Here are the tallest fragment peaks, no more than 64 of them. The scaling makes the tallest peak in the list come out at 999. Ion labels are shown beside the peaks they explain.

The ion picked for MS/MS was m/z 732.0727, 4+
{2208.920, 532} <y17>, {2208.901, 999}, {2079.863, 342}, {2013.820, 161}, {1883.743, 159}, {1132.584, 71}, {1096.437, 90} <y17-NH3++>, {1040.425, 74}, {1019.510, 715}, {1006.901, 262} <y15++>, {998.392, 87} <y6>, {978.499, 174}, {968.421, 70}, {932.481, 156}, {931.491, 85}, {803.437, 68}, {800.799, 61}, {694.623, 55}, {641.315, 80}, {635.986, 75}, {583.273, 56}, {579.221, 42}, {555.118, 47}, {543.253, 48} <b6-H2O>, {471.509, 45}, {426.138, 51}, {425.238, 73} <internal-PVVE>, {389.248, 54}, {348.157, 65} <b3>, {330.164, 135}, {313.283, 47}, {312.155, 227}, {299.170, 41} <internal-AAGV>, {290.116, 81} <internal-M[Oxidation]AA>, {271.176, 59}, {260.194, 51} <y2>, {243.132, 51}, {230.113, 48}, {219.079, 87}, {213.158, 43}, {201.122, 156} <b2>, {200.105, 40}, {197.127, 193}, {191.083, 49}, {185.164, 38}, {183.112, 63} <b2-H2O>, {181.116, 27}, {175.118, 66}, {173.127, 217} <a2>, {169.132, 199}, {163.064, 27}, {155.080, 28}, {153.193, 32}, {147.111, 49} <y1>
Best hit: SIM[Oxidation]AAAGVPVVEGYHGEDQSDQC[Glutathione]LK, probability 35%
Precursor neutral mass: 2924.262 Da

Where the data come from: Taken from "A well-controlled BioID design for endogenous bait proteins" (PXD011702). The analysed material came from Homo sapiens. The study develops a BioID proximity-labelling design for endogenous p53 in which a T2A-BirA* module is knocked into the TP53 locus and a base editor converts T2A cleavage into a p53-BirA* fusion, giving isogenic control and bait populations. Endogenous-design samples are compared with forced overexpression of p53-BirA* and parental controls by label-free quantification after doxorubicin treatment, in biological triplicate. Sample details: strain: HCT116; material: cells; treatment: doxorubicin and biotin; dose: doxorubicin 1 µM; biotin 50 µM; time: 24 h; medium: McCoy's 5A with dialyzed FBS; extract: streptavidin enrichment of biotinylated proteins. For digestion, trypsin was used. Analysis was carried out on Q Exactive. Fragment peaks have been charge-reduced to 1+ wherever their charge could be determined.